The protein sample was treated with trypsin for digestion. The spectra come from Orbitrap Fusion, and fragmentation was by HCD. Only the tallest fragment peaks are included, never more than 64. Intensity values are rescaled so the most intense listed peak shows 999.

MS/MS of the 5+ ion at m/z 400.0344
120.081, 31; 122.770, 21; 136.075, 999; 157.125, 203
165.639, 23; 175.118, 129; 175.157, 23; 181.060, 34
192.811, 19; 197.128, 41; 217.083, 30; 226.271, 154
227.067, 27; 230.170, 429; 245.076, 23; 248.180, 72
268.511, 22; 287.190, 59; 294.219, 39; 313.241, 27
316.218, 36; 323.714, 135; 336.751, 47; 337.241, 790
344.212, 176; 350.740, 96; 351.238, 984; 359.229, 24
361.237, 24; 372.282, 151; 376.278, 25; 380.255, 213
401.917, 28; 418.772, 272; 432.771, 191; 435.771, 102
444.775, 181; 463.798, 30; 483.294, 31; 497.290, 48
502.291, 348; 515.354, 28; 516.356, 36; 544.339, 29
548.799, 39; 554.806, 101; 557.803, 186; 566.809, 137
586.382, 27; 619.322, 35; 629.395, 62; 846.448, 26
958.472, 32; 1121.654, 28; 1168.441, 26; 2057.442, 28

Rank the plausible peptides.
[TMT6plex]-NK[TMT6plex]YEDEINK[TMT6plex]R (99%)

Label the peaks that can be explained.
175.118 y1, 323.714 y3 2+, 380.255 y4 2+, 444.775 y5 2+, 502.291 y6 2+, 566.809 y7 2+, 344.212 b1, 351.238 b2 2+, 432.771 b3 2+, 497.290 b4 2+, 554.806 b5 2+, 619.322 b6 2+, 515.354 y2-NH3, 629.395 y3-NH3, 435.771 y5-H2O 2+, 557.803 y7-H2O 2+, 316.218 a1, 217.083 ED-CO internal, 227.067 ED-H2O internal, 245.076 ED internal, 136.075 imm(Y), 230.170 tag ion